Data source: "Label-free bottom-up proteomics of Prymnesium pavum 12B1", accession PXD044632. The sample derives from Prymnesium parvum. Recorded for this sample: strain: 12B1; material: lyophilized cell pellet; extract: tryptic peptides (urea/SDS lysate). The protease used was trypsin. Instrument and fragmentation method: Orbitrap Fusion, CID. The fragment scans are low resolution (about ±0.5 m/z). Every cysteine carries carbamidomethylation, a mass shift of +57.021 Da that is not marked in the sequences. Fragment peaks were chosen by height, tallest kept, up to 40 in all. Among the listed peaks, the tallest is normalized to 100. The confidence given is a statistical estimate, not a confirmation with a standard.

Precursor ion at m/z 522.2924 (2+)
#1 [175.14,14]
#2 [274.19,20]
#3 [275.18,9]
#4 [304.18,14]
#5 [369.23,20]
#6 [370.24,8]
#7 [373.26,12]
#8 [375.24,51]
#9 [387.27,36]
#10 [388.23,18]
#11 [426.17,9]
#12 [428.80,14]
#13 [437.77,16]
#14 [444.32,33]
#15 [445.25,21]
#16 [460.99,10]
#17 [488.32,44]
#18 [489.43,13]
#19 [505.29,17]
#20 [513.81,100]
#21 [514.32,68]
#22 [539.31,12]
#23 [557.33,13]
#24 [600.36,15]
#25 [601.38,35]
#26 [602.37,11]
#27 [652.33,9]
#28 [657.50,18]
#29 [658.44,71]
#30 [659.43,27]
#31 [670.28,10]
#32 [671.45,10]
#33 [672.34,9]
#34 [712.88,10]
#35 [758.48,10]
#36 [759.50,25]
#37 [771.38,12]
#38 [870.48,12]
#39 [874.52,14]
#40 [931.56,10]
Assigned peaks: 387.27 is b4+ | 444.32 is y4+ | 274.19 is y2+ | 369.23 is b4-H2O+ | 657.50 is y7+ | 600.36 is b7+ or y6+ | 175.14 is y1+ | 373.26 is y3+ | 671.45 is b8+ | 758.48 is y8+ | 426.17 is b5-H2O+
Leading candidate: GDITGGVAVVR, probability 99%
Modifications: none
Calculated mass: 1042.5771 Da
Error: -6.6 ppm
Bonds covered: 6 of 10
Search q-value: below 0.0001
Organism: Prymnesium parvum